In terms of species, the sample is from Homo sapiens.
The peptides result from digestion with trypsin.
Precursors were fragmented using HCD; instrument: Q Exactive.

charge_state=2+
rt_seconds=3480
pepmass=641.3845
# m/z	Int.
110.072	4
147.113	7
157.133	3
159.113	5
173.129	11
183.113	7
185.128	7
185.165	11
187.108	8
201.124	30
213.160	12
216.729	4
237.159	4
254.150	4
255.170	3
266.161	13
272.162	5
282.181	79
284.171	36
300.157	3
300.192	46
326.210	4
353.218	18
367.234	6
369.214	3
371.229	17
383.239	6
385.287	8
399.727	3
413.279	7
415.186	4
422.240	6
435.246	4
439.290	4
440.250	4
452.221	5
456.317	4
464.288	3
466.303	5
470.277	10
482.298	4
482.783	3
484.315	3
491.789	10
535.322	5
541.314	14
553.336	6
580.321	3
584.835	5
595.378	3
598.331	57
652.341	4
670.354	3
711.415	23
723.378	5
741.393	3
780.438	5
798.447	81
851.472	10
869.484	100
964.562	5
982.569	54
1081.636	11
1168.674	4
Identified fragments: H immonium = 110.072; y1 = 147.113; int(LA-28) = 157.133; int(SV-28) = 159.113; a2 = 173.129; b2-18 = 183.113; int(LA) = 185.128; int(VL-28) = 185.165; int(SV) = 187.108; b2 = 201.124; int(VL) = 213.160; int(LAS-18) = 254.150; y2-18 = 266.161; int(LAS) = 272.162; b3-18 = 282.181; y2 = 284.171; b3 = 300.192; int(SVLA) = 371.229; y3 = 383.239; y8(2+) = 399.727; b4 = 413.279; y9(2+) = 435.246; a5 = 456.317; b5-18 = 466.303; y4 = 470.277; y10-18(2+) = 482.783; b5 = 484.315; y10(2+) = 491.789; y5 = 541.314; b6-18 = 553.336; y6-18 = 580.321; y12(2+) = 584.835; y6 = 598.331; y7 = 711.415; y8-18 = 780.438; y8 = 798.447; y9-18 = 851.472; y9 = 869.484; y10-18 = 964.562; y10 = 982.569; y11 = 1081.636; y12 = 1168.674
Proposed peptides:
1. LSVLASLGASVHK | near certain, 99%
Modified residues: none | Chemical formula: C57H100N16O17 | Theoretical neutral mass: 1280.7452 Da | Mass error: +7.2 ppm | Backbone bonds with an ion: 12 of 12 | Measured neutral mass: 1280.754 Da | Termini: one end was not made by the enzyme